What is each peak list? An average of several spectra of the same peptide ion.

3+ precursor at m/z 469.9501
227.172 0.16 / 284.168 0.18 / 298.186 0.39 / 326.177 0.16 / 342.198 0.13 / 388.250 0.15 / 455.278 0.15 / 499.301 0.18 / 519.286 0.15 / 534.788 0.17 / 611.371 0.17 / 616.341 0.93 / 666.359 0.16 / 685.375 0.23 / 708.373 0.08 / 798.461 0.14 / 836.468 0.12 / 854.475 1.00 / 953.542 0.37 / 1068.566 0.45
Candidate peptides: {"LLLDVGLWLTHK": 0.99}
Calculated monoisotopic mass: 1406.8286 Da
Matched intensity: 56%
Order taken from the database: L7-T10, H11-K12
Assigned peaks: 284.168: y2+, 854.475: y7+, 953.542: y8+, 1068.566: y9+, 534.788: y9++, 227.172: b2+, 455.278: b4+, 611.371: b6+, 666.359: y5-H2O+, 836.468: y7-H2O+, 342.198: internal LLD

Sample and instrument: organism=Zea mays. Which fragmentation method? CID.